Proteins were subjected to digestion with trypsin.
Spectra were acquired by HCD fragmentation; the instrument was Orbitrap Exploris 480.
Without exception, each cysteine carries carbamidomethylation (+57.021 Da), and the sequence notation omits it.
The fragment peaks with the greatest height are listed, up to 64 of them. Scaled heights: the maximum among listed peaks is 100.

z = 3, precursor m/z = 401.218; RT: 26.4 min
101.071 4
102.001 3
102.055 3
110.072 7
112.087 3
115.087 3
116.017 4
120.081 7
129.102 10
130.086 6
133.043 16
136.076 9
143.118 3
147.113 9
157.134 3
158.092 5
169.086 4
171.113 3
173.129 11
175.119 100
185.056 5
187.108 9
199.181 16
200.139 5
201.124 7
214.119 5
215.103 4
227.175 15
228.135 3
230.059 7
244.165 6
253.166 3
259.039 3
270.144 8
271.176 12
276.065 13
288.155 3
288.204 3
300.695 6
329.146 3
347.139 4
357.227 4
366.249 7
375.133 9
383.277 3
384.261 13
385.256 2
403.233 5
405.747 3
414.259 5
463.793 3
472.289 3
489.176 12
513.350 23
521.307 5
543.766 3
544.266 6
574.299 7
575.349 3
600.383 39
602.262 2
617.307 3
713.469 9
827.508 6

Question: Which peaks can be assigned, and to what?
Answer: Imm-R-NH3 112.087 | y_1-H2O 129.102 | y_1-NH3 130.086 | a_1 133.043 | y_1 147.113 | y_2 244.165 | b_2 276.065 | y_5(2+) 300.695 | int(DVN) 329.146 | a_3 347.139 | int(SLR) 357.227 | b_3 375.133 | y_7-NH3(2+) 405.747 | y_7(2+) 414.259 | y_8(2+) 463.793 | b_4 489.176 | y_4 513.350 | y_9(2+) 521.307 | y_5 600.383 | b_5 602.262 | y_6 713.469 | y_7 827.508

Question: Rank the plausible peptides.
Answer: CDVNLSLRPK (confident)

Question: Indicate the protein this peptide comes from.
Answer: Aspartyl/glutamyl-tRNA(Asn/Gln) amidotransferase subunit B (gatB, A0AA37FE97, Streptomyces albidoflavus), residues 218 to 227.

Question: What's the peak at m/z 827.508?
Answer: The ion observed at m/z 827.508 is y_7. It represents the last 7 residues (NLSLRPK), charge 1+.